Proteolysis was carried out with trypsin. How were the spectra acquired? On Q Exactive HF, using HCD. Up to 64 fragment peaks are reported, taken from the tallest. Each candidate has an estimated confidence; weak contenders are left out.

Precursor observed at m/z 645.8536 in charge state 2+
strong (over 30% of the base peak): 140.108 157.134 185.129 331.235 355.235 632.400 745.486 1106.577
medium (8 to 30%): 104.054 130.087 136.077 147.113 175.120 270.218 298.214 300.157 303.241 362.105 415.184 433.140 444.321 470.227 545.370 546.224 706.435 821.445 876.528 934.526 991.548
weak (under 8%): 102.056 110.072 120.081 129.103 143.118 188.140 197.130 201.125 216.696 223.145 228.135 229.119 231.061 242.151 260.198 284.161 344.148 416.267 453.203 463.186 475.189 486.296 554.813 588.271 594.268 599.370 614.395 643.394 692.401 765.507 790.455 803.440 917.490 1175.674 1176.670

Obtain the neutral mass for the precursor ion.
Subtract 1.00728 from the m/z and multiply the result by 2: 1289.693 Da.

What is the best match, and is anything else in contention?
ALDDMISTLK[Propionyl]K (90%)

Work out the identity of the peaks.
104.054: imm M, 129.103: y1-H2O, 130.087: y1-NH3, 147.113: y1, 157.134: a2, 185.129: b2, 201.125: internal-IS, 229.119: internal-LD, 231.061: internal-DD, 270.218: internal-LK[Propionyl]-CO, 298.214: internal-LK[Propionyl], 300.157: b3, 331.235: y2, 344.148: internal-LDD, 362.105: internal-DDM, 415.184: b4, 444.321: y3, 475.189: internal-LDDM, 486.296: internal-STLK[Propionyl], 545.370: y4, 546.224: b5, 614.395: y5-H2O, 632.400: y5, 745.486: y6, 876.528: y7, 991.548: y8, 1106.577: y9

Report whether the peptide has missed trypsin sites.
No missed sites.

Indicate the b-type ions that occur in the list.
b2, b3, b4 and b5.